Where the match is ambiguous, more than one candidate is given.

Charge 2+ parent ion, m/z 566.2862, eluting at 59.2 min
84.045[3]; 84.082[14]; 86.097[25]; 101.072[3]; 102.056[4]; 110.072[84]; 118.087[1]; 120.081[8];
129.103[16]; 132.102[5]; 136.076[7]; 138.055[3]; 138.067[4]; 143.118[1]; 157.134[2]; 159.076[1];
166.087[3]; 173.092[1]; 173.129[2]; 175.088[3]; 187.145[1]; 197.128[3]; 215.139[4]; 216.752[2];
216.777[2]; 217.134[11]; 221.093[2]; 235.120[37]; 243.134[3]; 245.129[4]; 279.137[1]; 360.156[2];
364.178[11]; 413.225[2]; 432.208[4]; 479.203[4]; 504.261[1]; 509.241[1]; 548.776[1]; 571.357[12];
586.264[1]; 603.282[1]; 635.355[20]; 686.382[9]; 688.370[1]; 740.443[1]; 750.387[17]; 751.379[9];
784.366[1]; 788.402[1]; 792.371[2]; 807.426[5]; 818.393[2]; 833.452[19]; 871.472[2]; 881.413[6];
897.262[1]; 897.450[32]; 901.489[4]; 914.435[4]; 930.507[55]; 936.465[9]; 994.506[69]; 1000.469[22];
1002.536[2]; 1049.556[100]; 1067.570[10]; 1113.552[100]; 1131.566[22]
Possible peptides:
- HPFDSRIM[Oxidation]L | 99%
Formula: C50H78N14O14S; Theoretical neutral mass: 1130.5543 Da; Intensity explained: 59%; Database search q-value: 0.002; Protein match: Bromodomain and WD repeat-containing protein 1 (BRWD1, Q9NSI6); Neutral mass: 1130.558 Da
Labelled peaks: y(1) (132.10); y(2) (279.14); y(5) (635.36); y(6) (750.39); y(7) (897.45); y(8) (994.51); b(2) (235.12); b(8) (1000.47); y(2)-CH4SO (215.14); y(5)-CH4SO (571.36); y(6)-CH4SO (686.38); y(7)-CH4SO (833.45); y(8)-CH4SO (930.51); b(3)-H2O (364.18); b(4)-H2O (479.20); b(8)-CH4SO (936.47); p (1131.57); int(PF-CO) (217.13); int(PF) (245.13); int(PFD) (360.16); int(SRIM[Oxidation]) (504.26); imm(L/I) (86.10); imm(H) (110.07); imm(F) (120.08)

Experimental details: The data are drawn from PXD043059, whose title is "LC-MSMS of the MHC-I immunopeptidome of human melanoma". This sample is of Homo sapiens origin. Sample details: extract: MHC class I immunoprecipitated peptides. Peptides analyzed as is, no protease digest. Measurements were performed with orbitrap as the instrument.